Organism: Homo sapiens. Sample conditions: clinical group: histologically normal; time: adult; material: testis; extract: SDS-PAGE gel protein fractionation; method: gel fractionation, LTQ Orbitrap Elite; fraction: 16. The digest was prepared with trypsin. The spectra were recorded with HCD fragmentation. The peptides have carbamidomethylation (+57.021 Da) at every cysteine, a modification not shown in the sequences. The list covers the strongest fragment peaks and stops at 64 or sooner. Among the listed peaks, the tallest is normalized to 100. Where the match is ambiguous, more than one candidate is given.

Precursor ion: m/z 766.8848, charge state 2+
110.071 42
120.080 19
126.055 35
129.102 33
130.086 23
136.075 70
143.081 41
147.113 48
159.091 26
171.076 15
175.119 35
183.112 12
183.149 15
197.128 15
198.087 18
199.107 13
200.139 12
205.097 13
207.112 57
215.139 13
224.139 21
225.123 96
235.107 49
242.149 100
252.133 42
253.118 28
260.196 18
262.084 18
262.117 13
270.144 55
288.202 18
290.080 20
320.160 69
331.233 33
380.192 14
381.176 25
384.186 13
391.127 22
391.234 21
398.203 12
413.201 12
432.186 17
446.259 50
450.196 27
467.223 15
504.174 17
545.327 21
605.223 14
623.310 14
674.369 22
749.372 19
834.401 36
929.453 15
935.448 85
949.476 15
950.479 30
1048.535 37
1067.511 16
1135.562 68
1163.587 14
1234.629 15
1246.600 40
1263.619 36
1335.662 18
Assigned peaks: 147.113 y1; 260.196 y2; 331.233 y3; 446.259 y4; 545.327 y5; 674.369 y6; 834.401 y7; 935.448 y8; 1048.535 y9; 1135.562 y10; 1263.619 y11; 171.076 b1; 270.144 b2; 398.203 b3; 129.102 y1-18; 130.086 y1-17; 1246.600 y11-17; 623.310 y11-18^2; 252.133 b2-18; 253.118 b2-17; 380.192 b3-18; 381.176 b3-17; 467.223 b4-18; 143.081 a1; 242.149 a2; 197.128 int. LT-18; 215.139 int. LT; 262.084 int. TC; 290.080 int. CE; 391.127 int. TCE; 504.174 int. CEVD
Sequence: (+42.01)-QVQSLTCEVDALK
Probability: 0.99
Formula: C64H109N17O24S
Backbone bonds with an ion: 12 of 12
Protein: Vimentin (VIM, P08670)
Protein positions: 322-334
Precursor neutral mass: 1531.755 Da
Stretches of unproven order: none